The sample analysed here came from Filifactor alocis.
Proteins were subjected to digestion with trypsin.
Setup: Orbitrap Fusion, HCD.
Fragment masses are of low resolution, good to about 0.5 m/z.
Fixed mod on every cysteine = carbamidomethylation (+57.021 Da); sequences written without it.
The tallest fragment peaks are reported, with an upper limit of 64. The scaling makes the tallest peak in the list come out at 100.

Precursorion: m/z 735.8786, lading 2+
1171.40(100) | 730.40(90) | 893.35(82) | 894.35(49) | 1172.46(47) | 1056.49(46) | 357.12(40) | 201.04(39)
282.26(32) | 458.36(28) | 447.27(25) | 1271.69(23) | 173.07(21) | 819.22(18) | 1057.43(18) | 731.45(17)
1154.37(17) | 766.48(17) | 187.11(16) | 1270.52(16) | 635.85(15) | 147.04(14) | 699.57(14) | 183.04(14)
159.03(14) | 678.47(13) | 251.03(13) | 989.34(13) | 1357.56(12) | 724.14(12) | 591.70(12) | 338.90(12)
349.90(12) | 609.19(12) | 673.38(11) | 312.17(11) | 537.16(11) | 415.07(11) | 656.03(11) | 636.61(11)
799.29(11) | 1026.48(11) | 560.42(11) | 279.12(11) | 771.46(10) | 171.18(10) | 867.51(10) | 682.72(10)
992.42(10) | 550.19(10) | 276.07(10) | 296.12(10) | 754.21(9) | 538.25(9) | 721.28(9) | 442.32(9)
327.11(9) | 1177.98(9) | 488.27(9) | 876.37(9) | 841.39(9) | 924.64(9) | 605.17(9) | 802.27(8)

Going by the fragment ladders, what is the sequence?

The 2+ precursor at m/z 735.8786 corresponds to a neutral mass of 1469.743 Da.

y series, C-terminal end first, starting from the mass of water plus a proton (19.018):
y1 147.04: +128.02 = K/Q
y3 357.12: +210.08 = a gap, perhaps L/I + P
y4 458.36: +101.24 = T
y6 673.38: +215.02 = a gap, perhaps K/Q + S, or N + T
y7 730.40: +57.02 = G
y8 893.35: +162.95 = Y
y9 1056.49: +163.14 = Y
y10 1171.40: +114.91 = D
y11 1270.52: +99.12 = V
y12 1357.56: +87.04 = S
From the final y ion to the whole peptide (MH+): 113.19 = L/I

b ladder from the N-terminus, baseline proton = 1.007:
b2 201.04: +200.03 = a gap, perhaps A + E, or L/I + S, or T + V
b4 415.07: +214.03 = a gap, perhaps D + V, or L/I + T

Result: LSVDYYG[gap 215.02]T[gap 210.08](K/Q), incomplete where a mass is shown. L stands for leucine or isoleucine, which have the same mass.

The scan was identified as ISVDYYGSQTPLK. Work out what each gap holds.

The gap of 215.02 is SQ, calculated 215.091.
The gap of 210.08 is PL, calculated 210.137.
Calculated mass 1469.740 Da; observed 1469.743 Da.

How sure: 0.99
Peak identities: y1 = 147.04, a2 = 173.07, b2-H2O = 183.04, b2 = 201.04, y3 = 357.12, b4 = 415.07, y8²⁺ = 447.27, y4 = 458.36, a5 = 550.19, y11²⁺ = 635.85, y6 = 673.38, y7 = 730.40, y7+i = 731.45, y8-NH3 = 876.37, y8 = 893.35, y8+i = 894.35, y9 = 1056.49, y9+i = 1057.43, y10 = 1171.40, y10+i = 1172.46, y11 = 1270.52, y12 = 1357.56